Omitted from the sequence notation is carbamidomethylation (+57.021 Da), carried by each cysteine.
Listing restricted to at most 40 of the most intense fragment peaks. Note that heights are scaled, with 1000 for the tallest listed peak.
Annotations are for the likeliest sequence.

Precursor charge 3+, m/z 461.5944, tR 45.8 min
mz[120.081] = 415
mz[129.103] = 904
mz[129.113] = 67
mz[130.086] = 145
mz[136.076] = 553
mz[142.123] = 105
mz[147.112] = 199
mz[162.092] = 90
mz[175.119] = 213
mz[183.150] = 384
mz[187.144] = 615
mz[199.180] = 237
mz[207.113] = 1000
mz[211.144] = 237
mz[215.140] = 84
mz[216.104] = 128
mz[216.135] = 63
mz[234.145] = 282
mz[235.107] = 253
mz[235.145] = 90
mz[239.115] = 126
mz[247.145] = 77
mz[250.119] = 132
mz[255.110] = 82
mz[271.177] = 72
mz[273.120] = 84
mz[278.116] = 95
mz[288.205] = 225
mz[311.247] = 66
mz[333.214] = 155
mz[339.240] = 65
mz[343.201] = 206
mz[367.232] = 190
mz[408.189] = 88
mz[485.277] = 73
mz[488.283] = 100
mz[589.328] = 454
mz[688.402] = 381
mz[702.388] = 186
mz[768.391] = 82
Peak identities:
- y1-H2O, 129.103
- y1-NH3, 130.086
- imm(Y), 136.076
- y1, 147.112
- y2-H2O, 216.135
- y2, 234.145
- y3, 333.214
- b4-NH3, 485.277
- y7, 768.391
Candidates: {"YKPLLGTNYVSK": 0.90}
Elemental formula: C65H103N15O18 | Monoisotopic mass: 1381.7606 Da | From protein: Multidrug efflux protein (acrA, B4EU70) | Taxon: Proteus mirabilis | Neutral mass: 1381.761 Da | Order not fixed by the main ion series: Y1-L5, G6-Y9

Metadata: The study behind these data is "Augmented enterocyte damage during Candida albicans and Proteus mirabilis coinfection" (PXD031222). Species listed for the study: Candida albicans and Proteus mirabilis HI4320. The sample: strain: HI4320; medium: KBM cell culture medium; treatment: none (unconditioned medium); time: 5 h. The enzyme used for digestion was trypsin. Mass spectrometer: Q Exactive HF.